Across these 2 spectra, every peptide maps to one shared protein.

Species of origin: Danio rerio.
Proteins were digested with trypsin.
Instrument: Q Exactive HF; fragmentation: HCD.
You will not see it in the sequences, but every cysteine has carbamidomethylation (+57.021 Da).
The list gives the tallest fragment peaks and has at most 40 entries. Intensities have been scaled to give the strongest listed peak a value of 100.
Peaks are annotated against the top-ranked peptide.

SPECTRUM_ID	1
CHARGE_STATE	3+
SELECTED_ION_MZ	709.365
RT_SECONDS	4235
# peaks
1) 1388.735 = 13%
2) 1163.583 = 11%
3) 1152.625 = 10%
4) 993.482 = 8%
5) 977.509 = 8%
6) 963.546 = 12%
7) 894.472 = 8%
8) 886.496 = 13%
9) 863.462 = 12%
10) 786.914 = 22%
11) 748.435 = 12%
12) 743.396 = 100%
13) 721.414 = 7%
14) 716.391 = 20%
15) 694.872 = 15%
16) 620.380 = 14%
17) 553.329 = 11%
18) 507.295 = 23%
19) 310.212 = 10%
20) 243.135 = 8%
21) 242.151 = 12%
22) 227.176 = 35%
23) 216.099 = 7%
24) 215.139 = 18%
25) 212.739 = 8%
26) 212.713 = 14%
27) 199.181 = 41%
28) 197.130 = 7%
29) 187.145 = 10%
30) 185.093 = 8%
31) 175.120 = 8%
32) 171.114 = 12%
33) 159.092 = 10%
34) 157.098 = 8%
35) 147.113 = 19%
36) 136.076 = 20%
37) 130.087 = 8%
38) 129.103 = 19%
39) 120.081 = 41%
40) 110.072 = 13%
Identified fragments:
  147.11 y1
  197.13 y3(2+)
  507.30 y5
  620.38 y6
  748.44 y7
  553.33 b4
  716.39 b5
  863.46 b6
  977.51 b7
  1163.58 b9
  129.10 y1-H2O
  130.09 y1-NH3
  120.08 immonium F
  136.08 immonium Y
  159.09 immonium W
Possible identities:
  RPWIYFNGESQQIGGFVK, 99%

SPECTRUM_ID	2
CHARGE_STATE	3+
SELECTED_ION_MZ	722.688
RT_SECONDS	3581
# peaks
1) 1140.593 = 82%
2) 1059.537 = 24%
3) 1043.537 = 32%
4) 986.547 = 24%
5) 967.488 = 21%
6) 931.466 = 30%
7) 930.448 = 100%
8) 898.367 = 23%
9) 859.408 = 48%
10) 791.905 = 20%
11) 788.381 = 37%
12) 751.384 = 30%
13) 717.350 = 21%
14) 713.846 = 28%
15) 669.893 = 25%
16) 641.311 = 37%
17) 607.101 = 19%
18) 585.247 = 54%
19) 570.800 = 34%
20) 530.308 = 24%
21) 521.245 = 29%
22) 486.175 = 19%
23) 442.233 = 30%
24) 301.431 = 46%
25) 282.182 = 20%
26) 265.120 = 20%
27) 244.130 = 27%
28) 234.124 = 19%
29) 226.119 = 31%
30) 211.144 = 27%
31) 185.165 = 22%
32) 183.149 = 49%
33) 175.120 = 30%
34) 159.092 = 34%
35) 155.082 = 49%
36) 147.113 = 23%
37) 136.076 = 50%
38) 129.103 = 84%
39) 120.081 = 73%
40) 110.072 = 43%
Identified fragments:
  175.12 y1
  641.31 y5
  788.38 y6
  859.41 y7
  930.45 y8
  1043.54 y9
  1140.59 y10
  570.80 y10(2+)
  486.18 b5
  585.25 b6
  898.37 b9
  521.25 b6-CH4SO
  183.15 internal PI-CO
  211.14 internal PI
  244.13 internal DK
  282.18 internal PIA
  442.23 internal PTDK
  110.07 immonium H
  120.08 immonium F
Possible identities:
  GSGHM(ox)VPTDKPIAAFTMFSR, 99%

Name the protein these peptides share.
Carboxypeptidase (ctsa, Q6PHJ3).

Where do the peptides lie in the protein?
RPWIYFNGESQQIGGFVK (416-433), GSGHMVPTDKPIAAFTMFSR (445-464).

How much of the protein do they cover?
8% of the protein: 38 of 471 residues.